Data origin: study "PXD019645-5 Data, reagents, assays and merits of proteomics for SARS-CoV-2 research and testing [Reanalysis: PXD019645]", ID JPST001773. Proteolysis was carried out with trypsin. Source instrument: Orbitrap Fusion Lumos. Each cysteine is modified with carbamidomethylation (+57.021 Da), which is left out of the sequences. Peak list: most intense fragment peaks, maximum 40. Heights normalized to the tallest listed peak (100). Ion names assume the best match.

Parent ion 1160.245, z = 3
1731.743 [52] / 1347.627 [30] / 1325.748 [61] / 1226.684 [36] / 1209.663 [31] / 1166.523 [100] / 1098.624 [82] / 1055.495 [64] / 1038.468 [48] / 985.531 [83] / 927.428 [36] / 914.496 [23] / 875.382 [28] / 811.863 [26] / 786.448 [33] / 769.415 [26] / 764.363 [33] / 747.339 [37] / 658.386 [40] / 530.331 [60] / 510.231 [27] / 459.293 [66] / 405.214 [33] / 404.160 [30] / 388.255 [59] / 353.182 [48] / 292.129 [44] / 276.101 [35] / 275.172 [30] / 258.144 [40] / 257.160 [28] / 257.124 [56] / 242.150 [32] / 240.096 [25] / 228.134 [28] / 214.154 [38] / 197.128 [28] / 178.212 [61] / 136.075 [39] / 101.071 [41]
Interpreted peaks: y2 (275.172); y3 (388.255); y4 (459.293); y5 (530.331); y6 (658.386); y7 (786.448); y8 (914.496); y9 (985.531); y10 (1098.624); y11 (1226.684); y12 (1325.748); b2 (242.150); b6 (764.363); b7 (927.428); b8 (1055.495); b11++ (747.339); b13++ (875.382); y2-NH3 (258.144); y5-NH3++ (257.160); y7-NH3 (769.415); y11-NH3 (1209.663); b3-NH3 (353.182); b8-NH3 (1038.468); b9-NH3 (1166.523); b13-H2O (1731.743); a1 (101.071); a2 (214.154); internal QV (228.134); internal QQ (257.124); internal M[+15.9949]Q (276.101); internal YQ (292.129); internal M[+15.9949]QQ (404.160); internal QLY (405.214); imm(Y) (136.075)
Proposed sequence: QLQEQHYQQYM[+15.9949]QQLYQVQLAQQQAALQK
How sure: 99%
Next best: none
Mods: oxidation on M11
Theoretical neutral mass: 3477.7099 Da
Intensity explained: 89%
Bond coverage: 17 of 27
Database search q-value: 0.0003